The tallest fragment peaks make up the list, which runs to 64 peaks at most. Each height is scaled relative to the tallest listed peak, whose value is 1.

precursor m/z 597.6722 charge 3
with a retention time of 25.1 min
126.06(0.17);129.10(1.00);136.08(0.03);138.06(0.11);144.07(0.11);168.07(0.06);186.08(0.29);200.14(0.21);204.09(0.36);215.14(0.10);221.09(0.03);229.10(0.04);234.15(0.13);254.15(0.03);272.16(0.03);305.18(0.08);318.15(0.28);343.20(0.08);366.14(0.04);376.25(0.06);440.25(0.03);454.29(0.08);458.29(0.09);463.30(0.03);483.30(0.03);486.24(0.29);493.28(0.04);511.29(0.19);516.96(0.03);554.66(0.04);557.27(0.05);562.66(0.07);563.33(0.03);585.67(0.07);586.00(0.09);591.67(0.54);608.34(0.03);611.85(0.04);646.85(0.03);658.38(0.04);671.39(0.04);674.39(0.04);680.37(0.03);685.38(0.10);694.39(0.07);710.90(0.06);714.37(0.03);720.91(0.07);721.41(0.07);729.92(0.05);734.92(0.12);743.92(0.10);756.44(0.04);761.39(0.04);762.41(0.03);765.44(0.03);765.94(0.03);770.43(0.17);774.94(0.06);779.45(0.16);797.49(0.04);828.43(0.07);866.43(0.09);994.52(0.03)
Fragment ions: {"y2": 234.15, "y3": 305.18, "y6": 680.37, "y8": 866.43, "y9": 994.52, "y12^2": 646.85, "y13^2": 710.90, "y14^2": 774.94, "y14^3": 516.96, "y15^3": 554.66, "b7": 797.49, "b8^2": 463.30, "b12^2": 694.39, "b13^2": 743.92, "b14^2": 779.45, "y14-H2O^2": 765.94, "b8-H2O^2": 454.29, "b9-NH3^2": 483.30, "b11-H2O^2": 611.85, "b12-H2O^2": 685.38, "b13-H2O^2": 734.92, "b14-H2O^2": 770.43, "a2": 215.14, "prec-H2O^3": 591.67}
Peptide matches:
1. ELKKNIAKGEEFVAKS (0.99)
Formula: C80H135N21O25
Mass error: +0.5 ppm
Matched intensity: 33%
Bond coverage: 10 of 15
Protein match: Malate dehydrogenase, mitochondrial (LOC103509286, A0A3Q0IXQ7)
Protein positions: 234-249
Precursor neutral mass: 1789.995 Da

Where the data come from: Sample origin: Diaphorina citri. No protease was used to prepare these peptides. Measured on Orbitrap Fusion Lumos.